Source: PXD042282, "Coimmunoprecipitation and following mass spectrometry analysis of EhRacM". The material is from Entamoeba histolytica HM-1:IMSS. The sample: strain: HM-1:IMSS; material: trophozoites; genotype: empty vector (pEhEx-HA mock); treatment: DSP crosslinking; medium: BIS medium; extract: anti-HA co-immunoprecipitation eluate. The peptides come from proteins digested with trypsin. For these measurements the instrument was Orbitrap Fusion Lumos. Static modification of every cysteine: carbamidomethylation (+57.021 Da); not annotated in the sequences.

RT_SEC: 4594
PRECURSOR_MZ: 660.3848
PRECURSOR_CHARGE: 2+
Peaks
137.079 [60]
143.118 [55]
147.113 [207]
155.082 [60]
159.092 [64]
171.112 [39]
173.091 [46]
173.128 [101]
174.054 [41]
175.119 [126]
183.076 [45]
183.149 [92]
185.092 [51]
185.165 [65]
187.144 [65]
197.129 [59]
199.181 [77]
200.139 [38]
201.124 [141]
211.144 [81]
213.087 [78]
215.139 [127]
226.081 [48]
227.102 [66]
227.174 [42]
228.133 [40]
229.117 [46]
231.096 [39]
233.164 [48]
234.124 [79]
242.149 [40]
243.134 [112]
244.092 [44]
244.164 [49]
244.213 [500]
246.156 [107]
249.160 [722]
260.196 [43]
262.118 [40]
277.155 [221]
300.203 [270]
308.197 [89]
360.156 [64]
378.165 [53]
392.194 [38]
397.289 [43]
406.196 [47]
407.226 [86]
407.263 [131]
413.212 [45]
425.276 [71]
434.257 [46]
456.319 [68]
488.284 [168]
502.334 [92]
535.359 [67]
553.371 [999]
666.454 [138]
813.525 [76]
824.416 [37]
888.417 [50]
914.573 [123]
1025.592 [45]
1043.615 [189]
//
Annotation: 147.113 (y1), 183.149 (IP-CO internal), 211.144 (IP internal), 213.087 (ET-H2O internal), 215.139 (IE-CO internal), 231.096 (ET internal), 243.134 (IE internal), 249.160 (a2), 277.155 (b2), 308.197 (IPP internal), 360.156 (ETF-H2O internal), 378.165 (ETF internal), 406.196 (b3), 407.263 (y7(2+)), 456.319 (y4), 553.371 (y5), 666.454 (y6), 813.525 (y7), 914.573 (y8), 1043.615 (y9)
Assignment: YIETFIPPLVK [99%]
Precursor mass error: +1.0 ppm
Explained intensity: 52%
Bonds covered: 7 of 10
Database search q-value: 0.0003
From protein: Nuclear transport receptor, putative (EHI_166900, C4LY94)
Residues: 587-597
Species: Entamoeba histolytica
Measured neutral mass: 1318.755 Da
Order taken from the database: Y1-I2, P8-V10